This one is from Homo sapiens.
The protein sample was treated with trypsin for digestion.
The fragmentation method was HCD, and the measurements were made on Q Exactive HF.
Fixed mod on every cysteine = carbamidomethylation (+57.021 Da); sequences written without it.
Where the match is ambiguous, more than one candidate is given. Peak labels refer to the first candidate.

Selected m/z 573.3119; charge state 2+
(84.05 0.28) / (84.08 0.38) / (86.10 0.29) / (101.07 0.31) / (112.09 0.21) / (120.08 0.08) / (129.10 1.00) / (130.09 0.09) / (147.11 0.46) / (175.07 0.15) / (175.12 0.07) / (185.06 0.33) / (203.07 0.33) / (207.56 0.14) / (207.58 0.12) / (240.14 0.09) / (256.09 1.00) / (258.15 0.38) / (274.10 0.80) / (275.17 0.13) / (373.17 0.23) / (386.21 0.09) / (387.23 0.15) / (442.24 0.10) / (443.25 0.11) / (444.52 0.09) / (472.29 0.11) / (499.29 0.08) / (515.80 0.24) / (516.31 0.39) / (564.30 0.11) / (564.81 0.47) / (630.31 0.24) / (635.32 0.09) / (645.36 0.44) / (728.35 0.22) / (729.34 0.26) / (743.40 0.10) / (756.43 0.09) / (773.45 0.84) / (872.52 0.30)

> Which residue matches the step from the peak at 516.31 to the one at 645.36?
Delta = 129.05; match: glutamate (E) (residue mass 129.04).

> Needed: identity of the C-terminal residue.
Lysine (K)

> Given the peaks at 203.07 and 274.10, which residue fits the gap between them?
A residue mass of 71.04, that of alanine (A), matches the observed gap of 71.03.

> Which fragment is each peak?
84.05: imm(E-H2O), 84.08: imm(K-NH3), 86.10: imm(L/I), 101.07: imm(Q), 129.10: y1-H2O+, 130.09: y1-NH3+, 147.11: y1+, 175.07: a2+, 185.06: b2-H2O+, 203.07: b2+, 256.09: b3-H2O+, 258.15: y2-NH3+, 274.10: b3+, 275.17: y2+, 373.17: b4+, 386.21: y3-NH3+, 387.23: y6++, 472.29: y8++, 499.29: y4-NH3+, 515.80: y9++, 516.31: y4+, 564.30: prec-H2O++, 564.81: prec-NH3++, 630.31: b6+, 645.36: y5+, 743.40: b7+, 756.43: y6-NH3+, 773.45: y6+, 872.52: y7+

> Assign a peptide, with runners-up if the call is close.
DSAVKELQQK 99%